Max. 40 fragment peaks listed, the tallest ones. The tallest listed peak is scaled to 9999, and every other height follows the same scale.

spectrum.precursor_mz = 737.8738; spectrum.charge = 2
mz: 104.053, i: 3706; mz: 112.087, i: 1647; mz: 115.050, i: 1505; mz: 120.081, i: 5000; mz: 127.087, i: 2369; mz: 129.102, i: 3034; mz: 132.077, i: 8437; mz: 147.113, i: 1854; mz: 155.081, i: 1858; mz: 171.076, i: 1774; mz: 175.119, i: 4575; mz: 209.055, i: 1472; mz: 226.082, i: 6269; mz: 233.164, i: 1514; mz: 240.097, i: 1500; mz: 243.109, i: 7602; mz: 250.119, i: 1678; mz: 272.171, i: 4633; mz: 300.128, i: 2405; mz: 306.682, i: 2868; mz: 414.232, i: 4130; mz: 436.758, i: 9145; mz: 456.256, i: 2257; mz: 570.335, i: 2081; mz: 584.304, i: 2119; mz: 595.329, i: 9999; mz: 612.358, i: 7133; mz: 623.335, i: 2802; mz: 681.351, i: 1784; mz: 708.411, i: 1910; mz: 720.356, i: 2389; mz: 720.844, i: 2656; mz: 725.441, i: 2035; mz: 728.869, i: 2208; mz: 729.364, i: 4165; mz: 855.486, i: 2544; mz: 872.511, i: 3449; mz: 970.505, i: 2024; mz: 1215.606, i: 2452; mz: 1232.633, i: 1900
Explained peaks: 112.087 imm(R-NH3) | 120.081 imm(F) | 175.119 y1 | 226.082 b2-NH3 | 243.109 b2 | 272.171 y2 | 300.128 b3 | 436.758 y7++ | 595.329 y5-NH3 | 612.358 y5 | 708.411 y6-NH3 | 725.441 y6 | 728.869 parent-H2O++ | 729.364 parent-NH3++ | 855.486 y7-NH3 | 872.511 y7 | 970.505 y8-NH3 | 1215.606 y11-NH3 | 1232.633 y11
Likeliest peptide: NQGTSDFLPSRPR
Probability correct: 99%
Mods: none | Precursor error: +0.4 ppm | Matched intensity: 60% | Backbone bonds with an ion: 7 of 12 | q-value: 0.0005 | Species: Homo sapiens | Residues the ladder does not order: N1-Q2, T4-D6, P9-R11

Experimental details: Sample organism: Homo sapiens. Cryo-milled skin was extracted step-wise into a cellular fraction (NaCl/CHAPS), a soluble ECM fraction (chaotrope) and an insoluble ECM fraction (CNBr digest). Each fraction was digested by FASP with trypsin and analysed by nanoLC C18 120-min gradient on an LTQ Orbitrap Velos with top-20 CID. Experimental condition: material: skin, hip. The sample was digested using trypsin. MS instrument: LTQ Orbitrap Velos.